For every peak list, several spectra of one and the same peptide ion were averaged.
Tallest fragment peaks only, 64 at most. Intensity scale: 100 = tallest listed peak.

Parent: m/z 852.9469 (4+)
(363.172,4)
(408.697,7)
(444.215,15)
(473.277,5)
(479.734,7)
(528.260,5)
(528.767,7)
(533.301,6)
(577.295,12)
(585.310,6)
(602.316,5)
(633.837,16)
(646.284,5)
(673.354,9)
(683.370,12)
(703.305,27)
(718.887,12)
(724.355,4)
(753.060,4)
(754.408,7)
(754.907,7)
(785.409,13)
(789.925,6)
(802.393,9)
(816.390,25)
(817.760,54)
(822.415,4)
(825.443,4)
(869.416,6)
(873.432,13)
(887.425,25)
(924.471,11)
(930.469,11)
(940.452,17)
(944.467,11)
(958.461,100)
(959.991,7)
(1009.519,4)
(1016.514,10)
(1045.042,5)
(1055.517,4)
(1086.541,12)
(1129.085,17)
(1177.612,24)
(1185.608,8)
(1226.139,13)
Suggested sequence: HPQPADGIAAPPPAAVAPSVEHLVAAAAEAEALNR
Match confidence: near certain, 99%
Bond coverage: 20 of 34
Ion assignments: 473.277 (y_4) | 602.316 (y_5) | 673.354 (y_6) | 802.393 (y_7) | 873.432 (y_8) | 944.467 (y_9) | 1086.541 (y_11) | 1185.608 (y_12) | 924.471 (y_18(2+)) | 959.991 (y_19(2+)) | 1009.519 (y_20(2+)) | 1045.042 (y_21(2+)) | 1129.085 (y_23(2+)) | 753.060 (y_23(3+)) | 1177.612 (y_24(2+)) | 785.409 (y_24(3+)) | 1226.139 (y_25(2+)) | 817.760 (y_25(3+)) | 363.172 (b_3) | 646.284 (b_6) | 703.305 (b_7) | 816.390 (b_8) | 408.697 (b_8(2+)) | 887.425 (b_9) | 444.215 (b_9(2+)) | 958.461 (b_10) | 479.734 (b_10(2+)) | 1055.517 (b_11) | 528.260 (b_11(2+)) | 869.416 (b_9-H2O) | 940.452 (b_10-H2O) | 930.469 (a_10) | 533.301 (int(PPPAAV)) | 528.767 (b_11(2+) 13C)

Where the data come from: Derived from Zea mays. Fragmentation method: CID.